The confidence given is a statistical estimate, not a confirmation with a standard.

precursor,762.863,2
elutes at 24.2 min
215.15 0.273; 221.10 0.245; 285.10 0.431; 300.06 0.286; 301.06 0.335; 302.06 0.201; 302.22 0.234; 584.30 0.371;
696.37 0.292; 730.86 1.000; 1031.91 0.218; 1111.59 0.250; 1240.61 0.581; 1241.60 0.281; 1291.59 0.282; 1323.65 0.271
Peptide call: HM[+15.9949]ESLSQSK[+72.0211]SFR, probability 0.35; or another sequence or form, probability 0.65
Annotated peaks: 696.37 [y5] | 1111.59 [y9] | 1240.61 [y10] | 285.10 [b2] | 1323.65 [y11-CH4SO] | 221.10 [b2-CH4SO] | 730.86 [precursor-CH4SO^2]

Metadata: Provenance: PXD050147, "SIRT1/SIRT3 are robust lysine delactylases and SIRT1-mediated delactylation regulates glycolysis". Sample: Homo sapiens. Sample details: strain: HepG2; material: cells; health: hepatoblastoma; genotype: wild type; extract: lysine lactylation peptide enrichment (pan anti-Kla). Protein cleavage by trypsin. Instrument and fragmentation method: Q Exactive HF, HCD.